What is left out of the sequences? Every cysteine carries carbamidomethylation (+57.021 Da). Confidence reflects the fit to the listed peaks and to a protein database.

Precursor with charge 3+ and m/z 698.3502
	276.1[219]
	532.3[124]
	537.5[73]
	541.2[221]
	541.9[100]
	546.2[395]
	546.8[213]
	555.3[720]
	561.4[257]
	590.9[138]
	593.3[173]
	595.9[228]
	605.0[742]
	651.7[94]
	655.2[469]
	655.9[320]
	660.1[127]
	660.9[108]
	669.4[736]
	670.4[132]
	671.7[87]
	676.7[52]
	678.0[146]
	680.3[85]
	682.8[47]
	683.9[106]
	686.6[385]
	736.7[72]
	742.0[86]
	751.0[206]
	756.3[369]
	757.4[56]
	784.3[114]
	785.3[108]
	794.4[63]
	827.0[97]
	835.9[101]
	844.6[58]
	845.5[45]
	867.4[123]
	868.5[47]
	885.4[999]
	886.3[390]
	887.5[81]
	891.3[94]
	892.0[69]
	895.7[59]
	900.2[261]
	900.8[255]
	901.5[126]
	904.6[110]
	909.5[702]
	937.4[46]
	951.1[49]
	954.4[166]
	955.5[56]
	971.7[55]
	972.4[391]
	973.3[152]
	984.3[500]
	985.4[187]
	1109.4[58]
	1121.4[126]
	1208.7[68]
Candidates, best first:
- ERGITINTSHVEYSTETR: 99%
Molecular formula: C87H141N27O33
Theoretical neutral mass: 2092.0185 Da
Intensity explained: 67%
Bond coverage: 9 of 17
Taxon: Trichococcus patagoniensis
Peaks accounted for: 276.1 [y(2)] | 555.3 [b(10)++] | 561.4 [y(9)++] | 593.3 [y(5)] | 595.9 [b(11)-H2O++ or y(10)-H2O++] | 605.0 [b(11)++ or y(10)++] | 655.2 [y(11)++] | 669.4 [b(12)++] | 742.0 [b(13)-H2O++] | 751.0 [b(13)++] | 756.3 [y(6)] | 757.4 [y(6) M+1] | 784.3 [b(7)] | 794.4 [b(14)++] | 835.9 [b(15)-H2O++] | 885.4 [y(7)] | 886.3 [y(7) M+1] | 900.8 [b(16)-NH3++ or b(16)-H2O++] | 904.6 [y(16)++] | 909.5 [b(16)++] | 951.1 [b(17)-H2O++] | 954.4 [b(9)-H2O] | 955.5 [b(9)-H2O M+1] | 972.4 [b(9)] | 973.3 [b(9) M+1] | 984.3 [y(8)] | 985.4 [y(8) M+1] | 1109.4 [b(10)] | 1121.4 [y(9)]

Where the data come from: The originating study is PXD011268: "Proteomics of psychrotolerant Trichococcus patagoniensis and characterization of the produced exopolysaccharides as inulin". Organism: Trichococcus patagoniensis. Experimental condition: strain: DSM 18806T; material: cells; treatment: growth at 30 °C; extract: French press lysate, in-gel tryptic digest; fraction: gel slice b. Proteolytic enzyme: trypsin. Setup: LTQ Orbitrap, CID. MS2 resolution: low (0.5 m/z tolerance).